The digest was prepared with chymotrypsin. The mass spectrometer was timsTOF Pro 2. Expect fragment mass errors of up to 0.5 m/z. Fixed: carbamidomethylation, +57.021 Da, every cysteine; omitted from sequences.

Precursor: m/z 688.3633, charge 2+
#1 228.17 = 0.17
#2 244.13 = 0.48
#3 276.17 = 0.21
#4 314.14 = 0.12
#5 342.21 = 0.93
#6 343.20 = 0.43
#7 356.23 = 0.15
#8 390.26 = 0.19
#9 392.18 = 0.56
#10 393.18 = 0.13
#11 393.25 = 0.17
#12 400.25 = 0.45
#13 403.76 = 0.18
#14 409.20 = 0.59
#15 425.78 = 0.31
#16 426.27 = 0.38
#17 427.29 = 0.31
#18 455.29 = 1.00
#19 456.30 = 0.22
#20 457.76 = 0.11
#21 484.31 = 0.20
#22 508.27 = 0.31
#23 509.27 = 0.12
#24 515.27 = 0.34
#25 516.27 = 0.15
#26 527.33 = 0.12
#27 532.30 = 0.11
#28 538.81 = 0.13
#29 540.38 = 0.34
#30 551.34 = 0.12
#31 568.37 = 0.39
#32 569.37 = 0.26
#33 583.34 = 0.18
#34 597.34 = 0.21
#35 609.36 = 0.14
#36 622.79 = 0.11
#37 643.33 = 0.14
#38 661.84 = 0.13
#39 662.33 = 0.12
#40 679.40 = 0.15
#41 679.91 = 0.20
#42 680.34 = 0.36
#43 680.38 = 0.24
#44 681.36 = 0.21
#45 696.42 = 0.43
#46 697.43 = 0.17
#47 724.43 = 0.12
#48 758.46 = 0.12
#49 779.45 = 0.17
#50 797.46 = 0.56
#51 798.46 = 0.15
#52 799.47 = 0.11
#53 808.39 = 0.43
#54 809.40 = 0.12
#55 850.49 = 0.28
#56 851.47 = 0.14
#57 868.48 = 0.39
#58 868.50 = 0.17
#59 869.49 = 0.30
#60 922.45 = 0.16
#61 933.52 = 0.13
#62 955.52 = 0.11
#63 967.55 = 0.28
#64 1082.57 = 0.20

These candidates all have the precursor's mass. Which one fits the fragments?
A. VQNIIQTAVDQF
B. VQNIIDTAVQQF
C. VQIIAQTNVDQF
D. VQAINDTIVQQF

It is A, VQNIIQTAVDQF.

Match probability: 99%
Peaks accounted for:
409.20 y3+
508.27 y4+
680.34 y6+
808.39 y7+
228.17 b2+
342.21 b3+
455.29 b4+
568.37 b5+
696.42 b6+
797.46 b7+
868.48 b8+
967.55 b9+
1082.57 b10+
276.17 y2-H2O+
392.18 y3-NH3+
662.33 y6-H2O+
551.34 b5-NH3+
779.45 b7-H2O+
850.49 b8-H2O+
314.14 a3+
540.38 a5+
393.18 y3-NH3+ isotope
456.30 b4+ isotope
509.27 y4+ isotope
697.43 b6+ isotope
798.46 b7+ isotope
809.40 y7+ isotope